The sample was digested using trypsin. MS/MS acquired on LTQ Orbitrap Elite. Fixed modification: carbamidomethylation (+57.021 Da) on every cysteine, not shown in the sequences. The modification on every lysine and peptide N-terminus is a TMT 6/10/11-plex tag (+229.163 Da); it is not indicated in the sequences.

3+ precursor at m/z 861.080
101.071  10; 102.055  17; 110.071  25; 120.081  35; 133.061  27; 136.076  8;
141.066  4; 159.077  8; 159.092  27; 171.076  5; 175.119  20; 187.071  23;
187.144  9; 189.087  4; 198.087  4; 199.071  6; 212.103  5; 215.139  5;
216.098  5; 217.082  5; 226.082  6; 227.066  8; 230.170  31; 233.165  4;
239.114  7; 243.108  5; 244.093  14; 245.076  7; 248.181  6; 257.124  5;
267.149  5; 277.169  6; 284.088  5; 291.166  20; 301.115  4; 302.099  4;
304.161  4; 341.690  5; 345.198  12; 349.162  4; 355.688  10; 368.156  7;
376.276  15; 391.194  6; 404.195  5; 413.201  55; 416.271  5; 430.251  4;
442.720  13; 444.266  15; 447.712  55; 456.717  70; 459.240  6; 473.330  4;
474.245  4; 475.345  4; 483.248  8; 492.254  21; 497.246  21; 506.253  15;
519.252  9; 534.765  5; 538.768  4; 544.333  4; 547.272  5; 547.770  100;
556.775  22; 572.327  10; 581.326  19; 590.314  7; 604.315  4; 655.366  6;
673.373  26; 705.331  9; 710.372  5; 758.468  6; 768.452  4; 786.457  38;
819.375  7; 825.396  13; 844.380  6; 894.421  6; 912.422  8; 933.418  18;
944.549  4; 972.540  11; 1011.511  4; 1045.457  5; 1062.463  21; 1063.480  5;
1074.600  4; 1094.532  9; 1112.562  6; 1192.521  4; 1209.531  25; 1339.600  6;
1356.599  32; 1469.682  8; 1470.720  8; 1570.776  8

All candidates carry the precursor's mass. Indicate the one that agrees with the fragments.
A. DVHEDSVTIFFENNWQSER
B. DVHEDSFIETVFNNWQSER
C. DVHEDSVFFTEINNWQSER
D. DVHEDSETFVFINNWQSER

Result: A, DVHEDSVTIFFENNWQSER. Matched fragment ions of the b and y series: 23 for A, 17 for B, 19 for C and 17 for D.

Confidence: secure, 99%
Labelled peaks:
b8-H2O^2+	547.77
b6^2+	456.72
b5^2+	413.20
b6-H2O^2+	447.71
imm F	120.08
y10	1356.60
tag ion	230.17
imm W	159.09
imm H	110.07
y9	1209.53
b8^2+	556.78
y8	1062.46
b7-H2O^2+	497.25
y1	175.12
b3^2+	291.17
b3	581.33
y7	933.42
imm E	102.06
b7^2+	506.25
b2	444.27
int EN	244.09
b5	825.40
b1	345.20
b4^2+	355.69
imm Q	101.07
y4	519.25
b8-H2O	1094.53
y5	705.33
int TI-CO	187.14
y11	1469.68
b6	912.42
int ED-H2O	227.07
y6	819.38
int ED	245.08
y3	391.19
int EN-H2O	226.08
b6-H2O	894.42
int SE-H2O	199.07
int SE	217.08
b4	710.37
b5-H2O^2+	404.20
int TI	215.14
a2	416.27
int QS	216.10
b9-H2O^2+	604.32
int QS-H2O	198.09
y2	304.16
int SE-CO	189.09